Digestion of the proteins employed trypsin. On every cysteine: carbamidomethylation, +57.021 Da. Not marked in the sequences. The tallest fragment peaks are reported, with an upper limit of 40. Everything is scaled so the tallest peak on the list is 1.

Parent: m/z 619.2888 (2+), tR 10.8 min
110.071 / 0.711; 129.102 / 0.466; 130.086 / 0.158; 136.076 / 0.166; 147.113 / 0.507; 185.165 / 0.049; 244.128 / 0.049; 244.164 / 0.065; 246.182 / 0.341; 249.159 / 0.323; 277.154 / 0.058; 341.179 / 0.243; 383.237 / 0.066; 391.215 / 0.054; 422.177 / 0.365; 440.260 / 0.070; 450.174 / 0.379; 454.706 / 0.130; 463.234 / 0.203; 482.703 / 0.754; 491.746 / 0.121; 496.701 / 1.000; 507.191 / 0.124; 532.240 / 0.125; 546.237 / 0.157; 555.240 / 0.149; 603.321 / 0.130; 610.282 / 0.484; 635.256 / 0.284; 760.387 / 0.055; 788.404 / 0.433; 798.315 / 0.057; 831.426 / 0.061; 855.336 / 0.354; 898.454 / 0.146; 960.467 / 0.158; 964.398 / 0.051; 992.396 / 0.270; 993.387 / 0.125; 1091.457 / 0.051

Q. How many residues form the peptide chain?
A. It has 12 residues.

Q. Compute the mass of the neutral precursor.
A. From (m/z − 1.00728) × 2 we get 1236.563 Da.

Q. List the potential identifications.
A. (pyro)-QSGGHGQYGHVK
Estimated probability: 99%

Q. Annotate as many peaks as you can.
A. H immonium at 110.071; y1-H2O at 129.102; y1-NH3 at 130.086; Y immonium at 136.076; y1 at 147.113; y2 at 246.182; y3 at 383.237; a5 at 422.177; y4 at 440.260; b5 at 450.174; y8++ at 463.234; y9++ at 491.746; b10++ at 496.701; b6 at 507.191; b11++ at 546.237; y5 at 603.321; p-H2O++ at 610.282; b7 at 635.256; y7 at 788.404; b8 at 798.315; b9 at 855.336; a10 at 964.398; b10 at 992.396; b11 at 1091.457

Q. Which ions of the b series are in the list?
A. b5, b6, b7, b8, b9, b10 and b11.

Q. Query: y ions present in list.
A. y1, y2, y3, y4, y5, y7, y8 and y9.